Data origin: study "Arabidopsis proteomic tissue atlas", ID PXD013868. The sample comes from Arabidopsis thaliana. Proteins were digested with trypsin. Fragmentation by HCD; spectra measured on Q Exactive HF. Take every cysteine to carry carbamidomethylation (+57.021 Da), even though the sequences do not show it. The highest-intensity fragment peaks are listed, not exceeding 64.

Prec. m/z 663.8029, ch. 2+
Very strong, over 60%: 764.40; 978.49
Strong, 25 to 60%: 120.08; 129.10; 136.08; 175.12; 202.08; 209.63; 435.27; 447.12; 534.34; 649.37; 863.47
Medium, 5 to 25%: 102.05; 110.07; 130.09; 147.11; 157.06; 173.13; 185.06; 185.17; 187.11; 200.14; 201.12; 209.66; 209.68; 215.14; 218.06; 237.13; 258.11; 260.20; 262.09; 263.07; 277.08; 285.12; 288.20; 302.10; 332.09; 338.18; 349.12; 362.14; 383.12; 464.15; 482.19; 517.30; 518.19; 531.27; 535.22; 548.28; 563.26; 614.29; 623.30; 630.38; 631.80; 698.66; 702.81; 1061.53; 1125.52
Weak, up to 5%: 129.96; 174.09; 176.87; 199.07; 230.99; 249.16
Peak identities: {"y1 +R": 175.12, "y2 +L": 288.20, "y3 +F": 435.27, "y4 +V": 534.34, "y5 +D": 649.37, "y6 +D": 764.40, "y7 +V": 863.47, "y8 +D": 978.49, "y9 +M[Oxidation]": 1125.52, "y9(2+)": 563.26, "b2 +SN": 202.08, "b3 +M[Oxidation]": 349.12, "b4 +D": 464.15, "y9-CH4SO": 1061.53, "y9-CH4SO(2+)": 531.27, "b2-NH3": 185.06, "b3-CH4SO": 285.12, "b3-NH3": 332.09, "b4-NH3": 447.12, "a2": 174.09, "internal-NM[Oxidation]": 262.09, "internal-M[Oxidation]D": 263.07, "internal-M[Oxidation]DV": 362.14, "F immonium": 120.08}
Likeliest peptide: SNM[Oxidation]DVDDVFLR
Certainty: almost certain
Modified residues: oxidation on M3 | Formula: C55H87N15O21S | Monoisotopic mass: 1325.5922 Da | Explained intensity: 58% | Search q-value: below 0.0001 | Measured neutral mass: 1325.591 Da | Order not shown by the fragments: S1-N2